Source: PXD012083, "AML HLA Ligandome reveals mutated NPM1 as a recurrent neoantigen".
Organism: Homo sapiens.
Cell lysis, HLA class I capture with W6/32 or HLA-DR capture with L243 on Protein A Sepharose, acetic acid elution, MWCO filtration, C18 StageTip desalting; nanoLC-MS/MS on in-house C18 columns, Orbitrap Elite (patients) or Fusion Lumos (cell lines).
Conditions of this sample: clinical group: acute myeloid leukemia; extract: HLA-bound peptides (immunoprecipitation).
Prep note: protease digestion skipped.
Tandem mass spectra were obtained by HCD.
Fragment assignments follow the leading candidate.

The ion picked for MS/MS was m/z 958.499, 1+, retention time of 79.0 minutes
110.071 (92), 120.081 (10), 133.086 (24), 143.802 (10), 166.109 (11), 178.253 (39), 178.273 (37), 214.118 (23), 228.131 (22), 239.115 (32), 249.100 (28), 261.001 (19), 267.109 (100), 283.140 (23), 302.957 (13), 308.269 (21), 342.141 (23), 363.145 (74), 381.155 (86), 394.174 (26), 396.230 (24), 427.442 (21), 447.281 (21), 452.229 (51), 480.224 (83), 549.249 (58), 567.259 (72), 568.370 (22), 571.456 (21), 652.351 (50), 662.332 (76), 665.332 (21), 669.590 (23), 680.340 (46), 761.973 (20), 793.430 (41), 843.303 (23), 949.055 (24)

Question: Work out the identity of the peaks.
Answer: 267.109 = b2 | 110.071 = H immonium | 381.155 = b3 | 480.224 = b4 | 662.332 = b6-H2O | 567.259 = b5 | 549.249 = b5-H2O | 452.229 = a4 | 652.351 = a6 | 680.340 = b6 | 793.430 = b7 | 239.115 = a2 | 214.118 = internal-NV | 120.081 = F immonium

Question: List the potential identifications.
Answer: HENVSILF
Confidence: 0.99

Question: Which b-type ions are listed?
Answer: b2, b3, b4, b5, b6 and b7.

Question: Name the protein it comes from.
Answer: Adenylate cyclase type 3 (ADCY3, O60266), residues 315 to 322.